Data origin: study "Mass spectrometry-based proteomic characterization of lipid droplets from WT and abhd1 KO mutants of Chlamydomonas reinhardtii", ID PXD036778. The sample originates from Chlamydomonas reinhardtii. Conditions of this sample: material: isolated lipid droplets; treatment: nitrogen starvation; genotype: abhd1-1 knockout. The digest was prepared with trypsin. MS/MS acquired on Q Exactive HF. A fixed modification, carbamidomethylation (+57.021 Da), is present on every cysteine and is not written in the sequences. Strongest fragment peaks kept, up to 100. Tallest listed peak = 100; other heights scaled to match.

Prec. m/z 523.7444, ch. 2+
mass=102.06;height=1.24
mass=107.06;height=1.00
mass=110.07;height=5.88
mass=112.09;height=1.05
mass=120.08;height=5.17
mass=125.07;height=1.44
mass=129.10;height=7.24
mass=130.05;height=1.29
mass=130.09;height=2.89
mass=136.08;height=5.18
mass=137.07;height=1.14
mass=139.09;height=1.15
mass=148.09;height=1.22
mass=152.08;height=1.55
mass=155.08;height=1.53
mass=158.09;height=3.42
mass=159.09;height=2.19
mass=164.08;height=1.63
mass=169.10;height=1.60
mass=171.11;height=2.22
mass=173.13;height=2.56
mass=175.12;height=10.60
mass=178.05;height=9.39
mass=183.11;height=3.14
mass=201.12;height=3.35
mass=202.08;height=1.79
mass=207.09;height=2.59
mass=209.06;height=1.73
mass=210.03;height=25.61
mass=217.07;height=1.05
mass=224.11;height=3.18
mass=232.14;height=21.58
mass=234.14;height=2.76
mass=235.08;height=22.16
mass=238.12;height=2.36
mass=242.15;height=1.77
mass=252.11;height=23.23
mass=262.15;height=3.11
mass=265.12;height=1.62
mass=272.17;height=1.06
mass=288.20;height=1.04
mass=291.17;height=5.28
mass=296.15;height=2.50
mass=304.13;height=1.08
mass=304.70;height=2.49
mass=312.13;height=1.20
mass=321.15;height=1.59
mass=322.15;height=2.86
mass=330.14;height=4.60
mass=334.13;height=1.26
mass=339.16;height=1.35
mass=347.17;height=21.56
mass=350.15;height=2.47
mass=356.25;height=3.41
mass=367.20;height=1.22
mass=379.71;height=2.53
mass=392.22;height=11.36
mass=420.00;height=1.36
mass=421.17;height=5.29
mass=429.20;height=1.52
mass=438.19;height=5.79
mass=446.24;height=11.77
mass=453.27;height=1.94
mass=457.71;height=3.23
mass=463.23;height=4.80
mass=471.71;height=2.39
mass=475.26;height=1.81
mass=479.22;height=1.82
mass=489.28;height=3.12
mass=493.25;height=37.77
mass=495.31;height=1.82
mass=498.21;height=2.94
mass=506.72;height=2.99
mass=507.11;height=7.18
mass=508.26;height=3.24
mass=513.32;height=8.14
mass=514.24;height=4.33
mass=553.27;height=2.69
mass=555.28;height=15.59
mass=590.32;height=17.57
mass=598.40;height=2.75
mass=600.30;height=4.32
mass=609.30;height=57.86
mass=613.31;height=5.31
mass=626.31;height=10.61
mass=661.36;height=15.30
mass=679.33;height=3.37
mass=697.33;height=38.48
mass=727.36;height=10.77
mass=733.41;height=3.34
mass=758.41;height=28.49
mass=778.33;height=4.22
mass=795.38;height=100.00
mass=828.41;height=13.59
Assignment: NHWYVN(deam)GR
Assignment confidence: 0.98
Monoisotopic mass: 1045.4730 Da; Error: +1.2 ppm; Cleavages seen: 6 of 7; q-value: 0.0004; Protein match: Uncharacterized protein (CHLRE_09g398700v5, A0A2K3DCZ6); Location: 291-298; Neutral mass: 1045.474 Da; Residues the ladder does not order: N1-H2
Peak annotations:
ion	m/z
H immonium	110.07
R-17 immonium	112.09
Y immonium	136.08
y1-17	158.09
W immonium	159.09
y1	175.12
a2	224.11
y2	232.14
b2-17	235.08
b2	252.11
WY-28 internal	322.15
y3-17	330.14
y3	347.17
WY internal	350.15
b3-17	421.17
b3	438.19
y4	446.24
y5	609.30
y6	795.38